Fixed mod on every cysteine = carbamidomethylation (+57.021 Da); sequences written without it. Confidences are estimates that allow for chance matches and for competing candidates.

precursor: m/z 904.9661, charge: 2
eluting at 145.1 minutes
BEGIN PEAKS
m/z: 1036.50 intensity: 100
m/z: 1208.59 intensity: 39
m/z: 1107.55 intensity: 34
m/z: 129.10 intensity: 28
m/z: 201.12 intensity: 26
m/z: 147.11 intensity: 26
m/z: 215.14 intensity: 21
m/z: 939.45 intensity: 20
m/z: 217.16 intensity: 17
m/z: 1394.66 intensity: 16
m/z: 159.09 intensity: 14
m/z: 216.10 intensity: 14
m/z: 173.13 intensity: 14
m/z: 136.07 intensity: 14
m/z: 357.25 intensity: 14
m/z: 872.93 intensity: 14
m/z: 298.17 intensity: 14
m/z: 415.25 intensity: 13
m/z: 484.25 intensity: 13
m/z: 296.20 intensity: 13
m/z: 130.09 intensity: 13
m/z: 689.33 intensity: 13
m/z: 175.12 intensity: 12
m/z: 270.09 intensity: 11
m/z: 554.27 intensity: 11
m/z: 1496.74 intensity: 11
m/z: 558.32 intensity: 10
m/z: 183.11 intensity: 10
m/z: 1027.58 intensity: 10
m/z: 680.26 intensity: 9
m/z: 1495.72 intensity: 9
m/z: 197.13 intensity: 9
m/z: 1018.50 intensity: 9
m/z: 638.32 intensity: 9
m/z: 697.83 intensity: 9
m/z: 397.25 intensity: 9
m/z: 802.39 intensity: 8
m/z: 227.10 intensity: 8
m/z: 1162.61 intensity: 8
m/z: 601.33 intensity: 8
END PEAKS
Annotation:
mz,ion
129.10,y1-H2O
130.09,y1-NH3
147.11,y1
159.09,imm W
173.13,a2
183.11,b2-H2O
197.13,internal TL-H2O
201.12,b2
215.14,internal TL
296.20,b3-H2O
298.17,internal SPI
357.25,y3
397.25,b4-H2O
415.25,b4
554.27,y11 2+
558.32,y6
601.33,b5
689.33,y13-NH3 2+
697.83,y13 2+
802.39,y8
939.45,y9
1018.50,y10-H2O
1036.50,y10
1107.55,y11
1208.59,y12
1394.66,y13
1495.72,y14
Possible peptides:
  VTLTWTAPHEDGGSPIK, 0.99
Molecular formula: C81H125N21O26
Calculated monoisotopic mass: 1807.9105 Da
Explained intensity: 77%
Backbone bonds with an ion: 11 of 16
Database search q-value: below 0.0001
Protein: Titin isoform X1 (ttn.1, A0AC58GHJ4)
Position in protein: 14812-14828
Organism: Danio rerio
Measured neutral mass: 1807.918 Da
Order taken from the database: V1-T2, E10-D11, G12-S14, P15-I16

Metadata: The analysed material came from Danio rerio. Sample conditions: material: whole brain homogenate. Proteolysis was carried out with trypsin. Mass spectrometer: Q Exactive.